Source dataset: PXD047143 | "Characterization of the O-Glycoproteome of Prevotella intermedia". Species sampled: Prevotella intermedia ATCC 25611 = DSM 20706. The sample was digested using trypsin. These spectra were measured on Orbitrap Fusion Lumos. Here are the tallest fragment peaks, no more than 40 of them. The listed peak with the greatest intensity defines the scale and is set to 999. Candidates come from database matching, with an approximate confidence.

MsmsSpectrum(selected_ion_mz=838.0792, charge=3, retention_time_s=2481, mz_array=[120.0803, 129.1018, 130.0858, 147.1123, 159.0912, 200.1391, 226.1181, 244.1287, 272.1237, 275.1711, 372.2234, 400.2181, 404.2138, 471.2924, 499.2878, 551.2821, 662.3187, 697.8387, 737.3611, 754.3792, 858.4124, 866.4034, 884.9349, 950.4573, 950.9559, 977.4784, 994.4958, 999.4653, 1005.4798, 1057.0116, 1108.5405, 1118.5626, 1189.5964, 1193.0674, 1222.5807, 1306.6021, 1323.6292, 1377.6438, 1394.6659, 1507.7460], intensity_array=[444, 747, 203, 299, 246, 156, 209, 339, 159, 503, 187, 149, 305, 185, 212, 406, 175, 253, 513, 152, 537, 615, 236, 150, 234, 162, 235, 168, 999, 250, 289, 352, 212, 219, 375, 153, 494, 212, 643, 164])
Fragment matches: y(1) (147.1123); y(3) (275.1711); y(4) (404.2138); y(5) (551.2821); y(6) (737.3611); y(7) (866.4034); y(8) (994.4958); y(9) (1108.5405); y(10) (1222.5807); y(11) (1323.6292); y(11)²⁺ (662.3187); y(12) (1394.6659); y(12)²⁺ (697.8387); y(13) (1507.7460); y(13)²⁺ (754.3792); y(16)²⁺ (884.9349); y(17)²⁺ (950.4573); y(19)²⁺ (1057.0116); b(2) (244.1287); b(4) (400.2181); b(5) (499.2878); b(9) (858.4124); b(10) (1005.4798); b(11) (1118.5626); b(12) (1189.5964); y(1)-H2O (129.1018); y(1)-NH3 (130.0858); y(2)-H2O (200.1391); y(8)-NH3 (977.4784); y(11)-NH3 (1306.6021); y(12)-NH3 (1377.6438); b(2)-H2O (226.1181); a(4) (372.2234); a(5) (471.2924); int(DGV) (272.1237); Imm-F (120.0803); Imm-W (159.0912); y(17)²⁺ isotope (950.9559)
Possible sequences:
1. KDGVVNMGGFIATNNKEWFEGAK, 99%
Chemical formula: C112H170N30O34S; Cleavages seen: 18 of 22; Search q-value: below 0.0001